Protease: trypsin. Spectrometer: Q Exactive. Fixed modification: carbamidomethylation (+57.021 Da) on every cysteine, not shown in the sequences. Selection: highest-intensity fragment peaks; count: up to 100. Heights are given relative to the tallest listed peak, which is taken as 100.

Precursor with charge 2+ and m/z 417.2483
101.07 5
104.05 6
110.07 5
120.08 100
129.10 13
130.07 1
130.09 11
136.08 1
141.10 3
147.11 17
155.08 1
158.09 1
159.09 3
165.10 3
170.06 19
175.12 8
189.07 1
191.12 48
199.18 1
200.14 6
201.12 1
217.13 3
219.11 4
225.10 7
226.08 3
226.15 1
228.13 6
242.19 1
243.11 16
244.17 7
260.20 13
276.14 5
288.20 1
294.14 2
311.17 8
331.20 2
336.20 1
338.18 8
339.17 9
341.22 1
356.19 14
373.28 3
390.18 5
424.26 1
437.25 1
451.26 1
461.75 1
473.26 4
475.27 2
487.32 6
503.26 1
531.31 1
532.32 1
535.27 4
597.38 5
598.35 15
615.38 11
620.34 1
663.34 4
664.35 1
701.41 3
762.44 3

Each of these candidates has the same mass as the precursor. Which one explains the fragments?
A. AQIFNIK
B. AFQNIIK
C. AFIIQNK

B, i.e. AFQNIIK.

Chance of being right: 99%
Peak identities:
147.11 y1
260.20 y2
373.28 y3
487.32 y4
244.17 y4++
615.38 y5
762.44 y6
219.11 b2
129.10 y1-H2O
130.09 y1-NH3
242.19 y2-H2O
598.35 y5-NH3
191.12 a2
200.14 int NI-CO
228.13 int NI
243.11 int QN
341.22 int NII
356.19 int QNI
390.18 int FQN
503.26 int FQNI
101.07 Imm-Q
120.08 Imm-F